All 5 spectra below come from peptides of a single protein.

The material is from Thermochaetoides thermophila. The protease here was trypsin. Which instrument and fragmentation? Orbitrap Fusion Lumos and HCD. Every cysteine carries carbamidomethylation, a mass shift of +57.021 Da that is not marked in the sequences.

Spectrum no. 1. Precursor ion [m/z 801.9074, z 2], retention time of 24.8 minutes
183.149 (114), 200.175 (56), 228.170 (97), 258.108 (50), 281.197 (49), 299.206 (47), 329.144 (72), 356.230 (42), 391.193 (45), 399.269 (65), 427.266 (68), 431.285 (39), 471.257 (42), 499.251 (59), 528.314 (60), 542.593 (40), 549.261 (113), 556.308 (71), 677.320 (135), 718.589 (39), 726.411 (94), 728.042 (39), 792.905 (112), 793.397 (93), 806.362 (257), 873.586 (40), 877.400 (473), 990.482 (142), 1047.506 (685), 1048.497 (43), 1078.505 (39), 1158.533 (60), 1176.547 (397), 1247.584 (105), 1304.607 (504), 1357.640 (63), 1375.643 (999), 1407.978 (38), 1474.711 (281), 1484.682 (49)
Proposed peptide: KVAGAEGLAEQSASER [confident, 99%]
Peak annotations:
a2	200.175
b2	228.170
int EQ	258.108
b3-H2O	281.197
b3	299.206
int AEQ	329.144
b4	356.230
y3	391.193
a5	399.269
b5	427.266
a6	528.314
y5	549.261
b6	556.308
y6	677.320
b8	726.411
precursor-H2O 2+	792.905
precursor-NH3 2+	793.397
y7	806.362
y8	877.400
y9	990.482
y10	1047.506
y11-H2O	1158.533
y11	1176.547
y12	1247.584
y13	1304.607
y14-H2O	1357.640
y14	1375.643
y15	1474.711

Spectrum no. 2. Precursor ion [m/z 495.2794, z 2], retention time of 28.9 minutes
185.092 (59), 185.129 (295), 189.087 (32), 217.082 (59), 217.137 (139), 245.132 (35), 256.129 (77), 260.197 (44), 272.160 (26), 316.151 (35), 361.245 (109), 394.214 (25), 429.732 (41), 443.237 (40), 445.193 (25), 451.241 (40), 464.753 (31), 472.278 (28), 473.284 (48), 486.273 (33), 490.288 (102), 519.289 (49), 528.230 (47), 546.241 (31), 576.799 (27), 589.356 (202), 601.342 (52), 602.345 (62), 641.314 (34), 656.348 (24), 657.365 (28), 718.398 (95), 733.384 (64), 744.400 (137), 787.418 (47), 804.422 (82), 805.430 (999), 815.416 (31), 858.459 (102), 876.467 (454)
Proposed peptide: LASEVETLK [confident, 99%]
Peak annotations:
b2	185.129
int SE-CO	189.087
int SE	217.082
y2	260.197
b3	272.160
int SEV	316.151
y3	361.245
y7-H2O 2+	394.214
y8-H2O 2+	429.732
int SEVE	445.193
y4-H2O	472.278
precursor-H2O 2+	486.273
y4	490.288
y5	589.356
y6	718.398
y7-H2O	787.418
y7	805.430
y8-H2O	858.459
y8	876.467

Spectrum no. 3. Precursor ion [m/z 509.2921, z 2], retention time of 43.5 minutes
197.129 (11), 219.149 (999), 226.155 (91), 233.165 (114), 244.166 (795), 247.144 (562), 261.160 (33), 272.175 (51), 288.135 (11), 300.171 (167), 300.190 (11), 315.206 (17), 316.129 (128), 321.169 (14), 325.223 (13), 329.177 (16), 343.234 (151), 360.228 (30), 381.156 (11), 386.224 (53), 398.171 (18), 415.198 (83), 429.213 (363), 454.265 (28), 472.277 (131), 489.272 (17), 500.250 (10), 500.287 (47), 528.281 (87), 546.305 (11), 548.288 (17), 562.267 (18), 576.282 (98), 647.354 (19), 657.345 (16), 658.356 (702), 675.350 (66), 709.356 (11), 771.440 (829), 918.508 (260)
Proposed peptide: VFIWEVPK [confident, 99%]
Peak annotations:
int VP	197.129
a2	219.149
y2-H2O	226.155
int FI-CO	233.165
y2	244.166
b2	247.144
int FI	261.160
int IW-CO	272.175
int WE-CO	288.135
int IW	300.171
int WE	316.129
y5-NH3 2+	321.169
y3-H2O	325.223
y3	343.234
b3	360.228
y6 2+	386.224
int WEV	415.198
int IWE	429.213
y4-H2O	454.265
y4	472.277
precursor-H2O 2+	500.287
int IWEV	528.281
b4	546.305
int FIWE	576.282
a5	647.354
b5-H2O	657.345
y5	658.356
b5	675.350
y6	771.440
y7	918.508

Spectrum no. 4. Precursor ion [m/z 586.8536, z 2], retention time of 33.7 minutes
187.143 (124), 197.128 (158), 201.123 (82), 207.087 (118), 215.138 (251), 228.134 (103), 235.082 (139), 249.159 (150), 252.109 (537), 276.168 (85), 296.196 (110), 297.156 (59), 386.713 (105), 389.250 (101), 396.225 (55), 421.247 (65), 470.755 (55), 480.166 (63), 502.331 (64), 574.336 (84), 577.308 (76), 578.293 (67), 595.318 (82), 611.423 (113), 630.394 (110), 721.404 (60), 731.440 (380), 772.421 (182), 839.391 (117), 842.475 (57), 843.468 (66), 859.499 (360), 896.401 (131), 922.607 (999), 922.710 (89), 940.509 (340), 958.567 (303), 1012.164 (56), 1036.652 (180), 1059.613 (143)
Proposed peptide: ITVQTQIITR [confident, 99%]
Peak annotations:
a2	187.143
b2-H2O	197.128
b2	215.138
y2	276.168
b3-H2O	296.196
y3	389.250
y7-H2O 2+	421.247
y4	502.331
y5	630.394
y6	731.440
y7-NH3	842.475
y7	859.499
y8	958.567
y9	1059.613

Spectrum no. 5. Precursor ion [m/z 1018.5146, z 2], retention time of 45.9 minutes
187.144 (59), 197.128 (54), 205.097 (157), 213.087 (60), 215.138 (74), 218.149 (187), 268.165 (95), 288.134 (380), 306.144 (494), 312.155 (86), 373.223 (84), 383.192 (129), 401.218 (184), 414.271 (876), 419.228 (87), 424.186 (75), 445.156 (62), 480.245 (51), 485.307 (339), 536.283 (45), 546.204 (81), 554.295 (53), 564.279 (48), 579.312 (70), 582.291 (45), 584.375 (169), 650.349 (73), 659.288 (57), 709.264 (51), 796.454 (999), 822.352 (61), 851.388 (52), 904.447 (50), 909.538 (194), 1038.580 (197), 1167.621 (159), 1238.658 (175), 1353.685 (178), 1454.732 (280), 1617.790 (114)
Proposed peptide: GFTLYTDAEEIPDVAPVAK [confident, 99%]
Peak annotations:
int TL-CO	187.144
int PV	197.128
b2	205.097
int PD	213.087
int TL	215.138
y2	218.149
int VAP	268.165
b3-H2O	288.134
b3	306.144
int PDV	312.155
int PDVA	383.192
b4-H2O	401.218
y4	414.271
b4	419.228
int DAEE	445.156
int PDVAP	480.245
y5	485.307
a5	554.295
b5-H2O	564.279
int PDVAPV	579.312
b5	582.291
y6	584.375
y8	796.454
b8-H2O	851.388
y9	909.538
y10	1038.580
y11	1167.621
y12	1238.658
y13	1353.685
y14	1454.732
y15	1617.790

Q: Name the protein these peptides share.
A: Coronin (CTHT_0070970, G0SFI7, Chaetomium thermophilum).

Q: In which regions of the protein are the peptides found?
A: VFIWEVPK (106-113), GFTLYTDAEEIPDVAPVAK (114-132), ITVQTQIITR (605-614), LASEVETLK (615-623), KVAGAEGLAEQSASER (625-640).

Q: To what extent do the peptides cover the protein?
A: Coverage = 62/653 residues = 9%.